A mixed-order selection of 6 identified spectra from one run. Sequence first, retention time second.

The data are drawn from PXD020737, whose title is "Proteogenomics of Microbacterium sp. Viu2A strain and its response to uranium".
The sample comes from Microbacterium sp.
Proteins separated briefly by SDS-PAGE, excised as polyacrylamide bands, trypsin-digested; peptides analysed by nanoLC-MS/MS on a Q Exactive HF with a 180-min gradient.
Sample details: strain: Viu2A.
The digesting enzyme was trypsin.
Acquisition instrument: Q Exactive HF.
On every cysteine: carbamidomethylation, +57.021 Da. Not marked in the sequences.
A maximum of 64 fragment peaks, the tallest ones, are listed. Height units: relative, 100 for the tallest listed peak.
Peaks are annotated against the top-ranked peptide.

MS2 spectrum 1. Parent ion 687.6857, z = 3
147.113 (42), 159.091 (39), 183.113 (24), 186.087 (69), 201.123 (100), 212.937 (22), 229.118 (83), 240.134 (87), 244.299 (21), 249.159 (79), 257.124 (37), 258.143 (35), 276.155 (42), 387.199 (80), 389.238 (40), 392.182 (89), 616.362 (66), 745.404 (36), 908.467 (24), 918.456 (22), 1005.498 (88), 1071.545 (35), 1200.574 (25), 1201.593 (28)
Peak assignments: 147.113 = y1, 276.155 = y2, 389.238 = y3, 616.362 = y6, 745.404 = y7, 908.467 = y8, 1071.545 = y9, 1200.574 = y10, 229.118 = b2, 392.182 = b3, 258.143 = y2-H2O, 201.123 = a2
Proposed sequence: LDYLVEKEYYEGAVIEK (confident, 99%)
Retention time: 80.0 min

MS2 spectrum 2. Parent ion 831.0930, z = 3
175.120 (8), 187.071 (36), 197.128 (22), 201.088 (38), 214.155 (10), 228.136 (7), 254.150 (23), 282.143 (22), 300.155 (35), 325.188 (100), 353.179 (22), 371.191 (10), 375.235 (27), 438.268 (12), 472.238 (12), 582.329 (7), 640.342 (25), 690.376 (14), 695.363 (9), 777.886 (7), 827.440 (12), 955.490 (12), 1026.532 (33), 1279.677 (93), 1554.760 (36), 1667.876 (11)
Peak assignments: 175.120 = y1, 375.235 = y3, 690.376 = y6, 827.440 = y7, 955.490 = y8, 1026.532 = y9, 1279.677 = y12, 640.342 = y12^2+, 1554.760 = y15, 777.886 = y15^2+, 187.071 = b2, 300.155 = b3, 371.191 = b4, 282.143 = b3-H2O, 353.179 = b4-H2O, 197.128 = PV internal, 201.088 = AE internal, 228.136 = VQ internal, 254.150 = PGV internal, 325.188 = PVQ internal, 438.268 = PVQI internal
Proposed sequence: EGIAEPVQIGSMPGVAQHSLDSLR (confident, 99%)
Retention time: 94.2 min

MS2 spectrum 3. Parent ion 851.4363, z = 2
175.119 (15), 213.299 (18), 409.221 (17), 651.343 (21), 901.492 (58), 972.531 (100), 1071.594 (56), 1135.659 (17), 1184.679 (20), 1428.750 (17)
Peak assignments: 175.119 = y1, 409.221 = y3, 651.343 = y5, 901.492 = y7, 972.531 = y8, 1071.594 = y9, 1184.679 = y10, 1428.750 = y12
Proposed sequence: AAMDELVAHLIEAYR (confident, 99%)
Retention time: 124.6 min

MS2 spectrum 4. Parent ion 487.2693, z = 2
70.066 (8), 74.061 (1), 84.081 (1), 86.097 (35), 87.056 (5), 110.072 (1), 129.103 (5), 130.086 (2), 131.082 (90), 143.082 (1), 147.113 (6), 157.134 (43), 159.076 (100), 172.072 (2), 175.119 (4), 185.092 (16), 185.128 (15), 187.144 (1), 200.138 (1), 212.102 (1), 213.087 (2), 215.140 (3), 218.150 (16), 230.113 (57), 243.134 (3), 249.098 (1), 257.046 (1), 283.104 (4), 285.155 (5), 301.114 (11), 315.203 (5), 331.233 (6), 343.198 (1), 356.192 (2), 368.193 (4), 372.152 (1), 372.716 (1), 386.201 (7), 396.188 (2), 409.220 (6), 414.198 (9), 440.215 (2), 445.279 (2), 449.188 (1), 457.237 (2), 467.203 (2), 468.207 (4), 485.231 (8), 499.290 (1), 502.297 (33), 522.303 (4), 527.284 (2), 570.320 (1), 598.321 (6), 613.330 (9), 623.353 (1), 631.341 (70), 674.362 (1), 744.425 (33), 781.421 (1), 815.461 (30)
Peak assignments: 147.113 = y1, 218.150 = y2, 331.233 = y3, 445.279 = y4, 502.297 = y5, 631.341 = y6, 744.425 = y7, 372.716 = y7^2+, 815.461 = y8, 159.076 = b2, 230.113 = b3, 343.198 = b4, 129.103 = y1-H2O, 130.086 = y1-NH3, 200.138 = y2-H2O, 613.330 = y6-H2O, 212.102 = b3-H2O, 131.082 = a2, 315.203 = a4, 143.082 = AA internal, 157.134 = AI-CO internal, 172.072 = GN internal, 185.128 = AI internal, 215.140 = IE-CO internal, 243.134 = IE internal, 283.104 = EGN-H2O internal, 285.155 = GNI internal, 301.114 = EGN internal, 356.192 = GNIA internal, 414.198 = IEGN internal, 84.081 = K-NH3 immonium, 86.097 = L/I immonium, 87.056 = N immonium
Proposed sequence: SAAIEGNIAK (confident, 99%)
Looks chimeric with: QHSNPDASTIYAR, charge 3, m/z 487.24; its peaks: 175.119 = y1, 409.220 = y3, 467.203 = b4, 522.303 = y4, 623.353 = y5, 781.421 = y7
Retention time: 26.7 min

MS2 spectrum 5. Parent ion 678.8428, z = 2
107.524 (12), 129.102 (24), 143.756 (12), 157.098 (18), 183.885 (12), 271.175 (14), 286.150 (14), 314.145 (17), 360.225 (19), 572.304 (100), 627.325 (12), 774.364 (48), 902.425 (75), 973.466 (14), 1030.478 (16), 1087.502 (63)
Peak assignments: 360.225 = y4, 572.304 = y6, 774.364 = y8, 902.425 = y10, 973.466 = y11, 1030.478 = y12, 1087.502 = y13, 157.098 = b2, 271.175 = y3-H2O, 129.102 = a2
Proposed sequence: GVIGGAGASDPDAAAK (confident, 99%)
Retention time: 33.0 min

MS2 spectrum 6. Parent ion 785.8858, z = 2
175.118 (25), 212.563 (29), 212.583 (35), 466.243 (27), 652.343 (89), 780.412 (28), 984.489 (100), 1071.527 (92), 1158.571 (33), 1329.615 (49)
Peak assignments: 175.118 = y1, 466.243 = y3, 652.343 = y5, 780.412 = y6, 984.489 = y8, 1071.527 = y9, 1158.571 = y10, 1329.615 = y12
Proposed sequence: GALGNSSGFQSVQYR (confident, 99%)
Retention time: 57.1 min